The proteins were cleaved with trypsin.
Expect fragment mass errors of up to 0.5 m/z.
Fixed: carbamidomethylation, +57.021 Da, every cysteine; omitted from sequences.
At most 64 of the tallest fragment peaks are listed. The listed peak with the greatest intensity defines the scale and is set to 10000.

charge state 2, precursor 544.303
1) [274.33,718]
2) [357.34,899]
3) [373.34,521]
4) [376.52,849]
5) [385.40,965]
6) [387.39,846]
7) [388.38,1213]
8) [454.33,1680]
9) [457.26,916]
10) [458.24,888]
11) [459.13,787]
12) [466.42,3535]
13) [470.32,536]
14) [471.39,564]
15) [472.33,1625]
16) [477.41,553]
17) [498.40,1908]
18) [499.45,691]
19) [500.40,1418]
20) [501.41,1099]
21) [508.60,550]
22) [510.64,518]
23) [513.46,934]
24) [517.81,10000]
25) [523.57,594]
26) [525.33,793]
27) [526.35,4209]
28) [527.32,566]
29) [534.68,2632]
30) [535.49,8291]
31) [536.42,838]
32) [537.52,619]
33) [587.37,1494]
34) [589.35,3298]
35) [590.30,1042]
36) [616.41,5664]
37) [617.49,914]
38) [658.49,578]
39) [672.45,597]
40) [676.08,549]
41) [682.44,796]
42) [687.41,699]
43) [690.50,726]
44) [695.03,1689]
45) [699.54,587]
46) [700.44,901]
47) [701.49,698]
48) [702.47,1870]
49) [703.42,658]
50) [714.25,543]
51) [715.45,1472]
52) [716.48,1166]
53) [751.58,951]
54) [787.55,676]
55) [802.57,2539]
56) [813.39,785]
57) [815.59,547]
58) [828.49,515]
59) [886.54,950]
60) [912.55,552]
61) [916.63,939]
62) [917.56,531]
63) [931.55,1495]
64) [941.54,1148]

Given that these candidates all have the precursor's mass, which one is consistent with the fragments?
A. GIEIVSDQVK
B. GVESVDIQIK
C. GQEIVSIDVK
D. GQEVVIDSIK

GVESVDIQIK, candidate B. Looking at matched b and y ions, we get 4 for A, 13 for B, 3 for C and 4 for D.

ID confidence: 0.99
Fragment matches:
y3	388.38
y4	501.41
y5	616.41
y6	715.45
y7	802.57
y8	931.55
y8²⁺	466.42
b4	373.34
b5	472.33
b6	587.37
b7	700.44
b8	828.49
b9	941.54
b5-H2O	454.33
b7-H2O	682.44
a7	672.45
parent-H2O²⁺	535.49
y5 isotope	617.49